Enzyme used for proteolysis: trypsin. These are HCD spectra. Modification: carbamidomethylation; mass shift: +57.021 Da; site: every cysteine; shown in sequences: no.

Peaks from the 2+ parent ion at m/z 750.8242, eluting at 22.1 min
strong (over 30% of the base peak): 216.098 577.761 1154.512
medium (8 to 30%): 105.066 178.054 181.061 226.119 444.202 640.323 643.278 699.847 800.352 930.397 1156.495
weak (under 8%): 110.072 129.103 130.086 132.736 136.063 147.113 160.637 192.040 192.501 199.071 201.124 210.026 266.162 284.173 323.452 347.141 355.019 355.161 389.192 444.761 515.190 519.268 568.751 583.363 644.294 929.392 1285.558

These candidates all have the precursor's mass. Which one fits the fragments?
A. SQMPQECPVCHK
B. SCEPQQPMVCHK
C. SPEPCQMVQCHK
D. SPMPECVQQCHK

Which one? A, SQMPQECPVCHK.

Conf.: 99%
Fragment matches: immonium H at 110.072, y1-H2O at 129.103, y1-NH3 at 130.086, y1 at 147.113, b2-NH3 at 199.071, b2 at 216.098, int. PQ at 226.119, y2-H2O at 266.162, y2 at 284.173, b3 at 347.141, int. PQE at 355.161, y3 at 444.202, int. PQEC at 515.190, y9-H2O(2+) at 568.751, y9(2+) at 577.761, y5 at 640.323, y10(2+) at 643.278, y6 at 800.352, y7 at 929.392, y9 at 1154.512, y10 at 1285.558